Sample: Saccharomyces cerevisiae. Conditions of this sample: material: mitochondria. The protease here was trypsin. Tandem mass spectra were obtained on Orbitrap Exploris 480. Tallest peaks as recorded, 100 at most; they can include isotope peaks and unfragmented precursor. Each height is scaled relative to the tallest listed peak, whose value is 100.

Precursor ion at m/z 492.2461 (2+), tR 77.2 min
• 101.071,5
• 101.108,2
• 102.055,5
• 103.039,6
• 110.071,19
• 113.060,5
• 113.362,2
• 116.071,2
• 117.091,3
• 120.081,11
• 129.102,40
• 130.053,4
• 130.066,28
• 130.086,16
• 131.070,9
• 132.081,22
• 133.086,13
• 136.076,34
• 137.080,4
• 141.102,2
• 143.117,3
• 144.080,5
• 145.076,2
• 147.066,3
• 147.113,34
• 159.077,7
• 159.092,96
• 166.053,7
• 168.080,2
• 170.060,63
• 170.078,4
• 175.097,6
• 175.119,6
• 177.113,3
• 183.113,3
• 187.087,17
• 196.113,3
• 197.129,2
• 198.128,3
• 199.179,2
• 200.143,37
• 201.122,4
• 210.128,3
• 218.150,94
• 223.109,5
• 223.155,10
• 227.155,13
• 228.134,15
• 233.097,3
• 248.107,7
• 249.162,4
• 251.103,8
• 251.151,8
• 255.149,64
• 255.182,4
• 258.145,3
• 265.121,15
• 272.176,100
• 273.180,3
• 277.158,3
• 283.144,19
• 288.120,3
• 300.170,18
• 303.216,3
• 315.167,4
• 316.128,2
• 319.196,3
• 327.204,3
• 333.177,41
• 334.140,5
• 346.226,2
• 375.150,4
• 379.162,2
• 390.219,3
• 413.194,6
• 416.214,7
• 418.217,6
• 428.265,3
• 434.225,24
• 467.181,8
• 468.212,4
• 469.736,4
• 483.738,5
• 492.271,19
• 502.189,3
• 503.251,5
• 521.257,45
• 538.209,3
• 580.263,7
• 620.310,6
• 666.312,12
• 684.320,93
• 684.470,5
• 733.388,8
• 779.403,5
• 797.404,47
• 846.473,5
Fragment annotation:
  101.108 K immonium
  129.102 y1-H2O
  130.086 y1-NH3
  136.076 Y immonium
  137.080 Y immonium isotope
  147.113 y1
  159.092 W immonium
  201.122 y2-NH3
  218.150 y2
  223.109 int YS-CO
  249.162 int LY-CO
  251.103 int YS
  272.176 a2
  273.180 a2 isotope
  277.158 int LY
  288.120 int TN(+0.98)A
  300.170 b2
  315.167 y3-H2O
  333.177 y3
  375.150 int STN(+0.98)A
  416.214 y4-H2O
  434.225 y4
  467.181 int YSTN(+0.98)
  503.251 y5-H2O
  521.257 y5
  666.312 y6-H2O
  684.320 y6
  797.404 y7
Candidate: WLYSTN(+0.98)AK
Estimated probability: 0.99
Modifications: deamidation on N6; Precursor error: +1.7 ppm; Explained intensity: 56%; Stretches of unproven order: none